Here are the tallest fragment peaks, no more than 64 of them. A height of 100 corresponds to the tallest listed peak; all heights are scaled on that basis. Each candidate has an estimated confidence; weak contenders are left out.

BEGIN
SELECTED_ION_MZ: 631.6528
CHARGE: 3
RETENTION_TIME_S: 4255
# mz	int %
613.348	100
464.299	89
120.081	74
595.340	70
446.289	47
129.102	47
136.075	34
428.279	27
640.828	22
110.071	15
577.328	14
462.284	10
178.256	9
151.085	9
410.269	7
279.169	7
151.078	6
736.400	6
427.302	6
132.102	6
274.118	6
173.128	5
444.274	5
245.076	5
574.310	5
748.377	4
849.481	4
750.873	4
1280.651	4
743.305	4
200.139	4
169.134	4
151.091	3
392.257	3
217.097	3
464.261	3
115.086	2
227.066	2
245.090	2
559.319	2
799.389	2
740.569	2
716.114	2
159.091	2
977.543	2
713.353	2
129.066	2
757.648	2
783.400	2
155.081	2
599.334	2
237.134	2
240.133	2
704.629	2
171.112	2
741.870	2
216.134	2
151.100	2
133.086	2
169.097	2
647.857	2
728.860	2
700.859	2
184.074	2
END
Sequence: EDLKLHLQSTDYGNFL
Conf.: firm
Elemental formula: C85H129N21O28
Theoretical neutral mass: 1891.9316 Da
Matched intensity: 27%
Cleavages seen: 9 of 15
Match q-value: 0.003
Protein: V-type proton ATPase subunit d 1 (ATP6V0D1, P61421)
Ion assignments: [(132.102, "y1"), (279.169, "y2"), (245.076, "b2"), (599.334, "b5"), (736.400, "b6"), (849.481, "b7"), (977.543, "b8"), (1280.651, "b11"), (640.828, "b11(2+)"), (750.873, "b13(2+)"), (227.066, "b2-H2O"), (574.310, "b10-H2O(2+)"), (713.353, "b12-H2O(2+)"), (741.870, "b13-H2O(2+)"), (799.389, "b14-NH3(2+)"), (110.071, "imm(H)"), (120.081, "imm(F)"), (136.075, "imm(Y)")]

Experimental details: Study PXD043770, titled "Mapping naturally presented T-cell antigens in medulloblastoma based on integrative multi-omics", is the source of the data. The biological material was derived from Homo sapiens. Sample conditions: material: brain tumor tissue; clinical group: medulloblastoma; extract: HLA class II immunoprecipitation (Tü39 and L243). Peptides analyzed as is, no protease digest. For these measurements the instrument was Orbitrap Fusion Lumos and fragmentation was done by HCD.